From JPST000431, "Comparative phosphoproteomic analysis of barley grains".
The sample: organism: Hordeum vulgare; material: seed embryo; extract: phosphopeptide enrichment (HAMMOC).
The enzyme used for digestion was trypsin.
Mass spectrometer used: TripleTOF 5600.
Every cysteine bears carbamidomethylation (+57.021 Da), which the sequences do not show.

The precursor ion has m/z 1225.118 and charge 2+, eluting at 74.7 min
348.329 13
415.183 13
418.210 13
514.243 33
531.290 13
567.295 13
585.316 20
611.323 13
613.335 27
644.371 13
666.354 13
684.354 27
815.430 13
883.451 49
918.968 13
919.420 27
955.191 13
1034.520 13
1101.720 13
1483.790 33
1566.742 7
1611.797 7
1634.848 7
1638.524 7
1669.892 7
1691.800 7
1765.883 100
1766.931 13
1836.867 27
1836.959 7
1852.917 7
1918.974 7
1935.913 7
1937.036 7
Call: DEGLVVAPGQGPEGQTVGNIIAGDR (confidence 90%)
Modifications: none; Molecular formula: C103H169N31O38; Matched intensity: 54%; Backbone bonds with an ion: 10 of 24; Precursor neutral mass: 2448.221 Da; Stretches of unproven order: D1-L4, P8-G9, Q10-V17, A22-R25
Interpreted peaks:
415.183,b4
418.210,y4
514.243,b5
531.290,y5
644.371,y6
666.354,b7-H2O
684.354,b7
815.430,y8
883.451,y18^2+
918.968,y19^2+
1611.797,y16
1691.800,b18
1765.883,y18
1918.974,b20